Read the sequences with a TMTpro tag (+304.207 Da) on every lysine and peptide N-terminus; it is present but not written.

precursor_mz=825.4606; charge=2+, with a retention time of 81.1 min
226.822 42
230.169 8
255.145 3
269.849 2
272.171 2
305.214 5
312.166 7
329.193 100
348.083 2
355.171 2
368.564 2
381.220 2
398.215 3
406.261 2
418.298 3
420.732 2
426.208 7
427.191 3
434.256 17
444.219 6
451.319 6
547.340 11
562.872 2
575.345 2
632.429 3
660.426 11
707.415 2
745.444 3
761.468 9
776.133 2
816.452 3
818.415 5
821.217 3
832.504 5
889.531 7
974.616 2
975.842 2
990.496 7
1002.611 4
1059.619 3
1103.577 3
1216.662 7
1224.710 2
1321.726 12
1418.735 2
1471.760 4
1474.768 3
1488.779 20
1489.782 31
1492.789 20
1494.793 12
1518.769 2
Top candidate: ELLTAGLGFN(deam)GPR
How sure: very strong, 99%
Modified residues: deamidation on N10
Chemical formula: C68[13C]7H121N17[15N]2O22
Theoretical neutral mass: 1648.9109 Da
Error: -2.6 ppm
Backbone bonds with an ion: 11 of 12
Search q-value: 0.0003
Residues the ladder does not order: P12-R13
Labelled peaks: y2-17 255.145, y2 272.171, tag ion 305.214, y3-17 312.166, y3 329.193, a1 406.261, y4-18 426.208, y4-17 427.191, b1 434.256, y4 444.219, b2 547.340, a3 632.429, b3 660.426, b4 761.468, prec-18^2+ 816.452, y8 818.415, b5 832.504, b6 889.531, a7 974.616, y10 990.496, b7 1002.611, b8 1059.619, y11 1103.577, y12 1216.662, b10 1321.726

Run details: Enzymatic digestion was performed using trypsin. For these measurements the instrument was Orbitrap Fusion Lumos.